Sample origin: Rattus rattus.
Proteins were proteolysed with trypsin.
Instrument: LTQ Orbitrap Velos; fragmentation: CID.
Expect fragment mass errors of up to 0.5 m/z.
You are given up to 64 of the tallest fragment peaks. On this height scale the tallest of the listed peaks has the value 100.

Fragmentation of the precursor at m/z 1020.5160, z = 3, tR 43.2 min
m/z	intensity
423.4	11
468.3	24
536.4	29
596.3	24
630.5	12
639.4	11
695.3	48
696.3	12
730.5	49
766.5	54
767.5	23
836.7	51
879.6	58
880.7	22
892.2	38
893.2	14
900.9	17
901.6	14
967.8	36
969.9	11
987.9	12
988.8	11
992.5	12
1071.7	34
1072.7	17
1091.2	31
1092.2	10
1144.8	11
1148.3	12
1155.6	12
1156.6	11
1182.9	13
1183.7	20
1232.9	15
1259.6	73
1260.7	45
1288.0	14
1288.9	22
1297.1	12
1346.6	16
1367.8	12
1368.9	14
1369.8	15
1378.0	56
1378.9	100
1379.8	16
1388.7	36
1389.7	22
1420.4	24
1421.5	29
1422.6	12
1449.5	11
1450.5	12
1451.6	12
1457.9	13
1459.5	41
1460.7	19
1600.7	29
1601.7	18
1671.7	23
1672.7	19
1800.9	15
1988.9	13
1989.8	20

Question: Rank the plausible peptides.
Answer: (itraq8)-YQVAIHQDEPDIC(cam)DK(itraq8)SEFTR, very high, 99%

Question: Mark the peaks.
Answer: y3 at 423.4; b1 at 468.3; y6(2+) at 536.4; b2 at 596.3; b8(2+) at 630.5; y5 at 639.4; b3 at 695.3; b3+i at 696.3; y9(2+) at 730.5; b4 at 766.5; b4+i at 767.5; y11(2+) at 836.7; b5 at 879.6; b5+i at 880.7; y12(2+) at 900.9; y6 at 1071.7; y6+i at 1072.7; y15(2+) at 1091.2; b7 at 1144.8; y17(2+) at 1182.9; y18(2+) at 1232.9; b8 at 1259.6; b8+i at 1260.7; y8 at 1346.6; b9 at 1388.7; b9+i at 1389.7; y9 at 1459.5; y9+i at 1460.7; b11 at 1600.7; b11+i at 1601.7; y11 at 1671.7; y11+i at 1672.7; y12 at 1800.9; b14 at 1988.9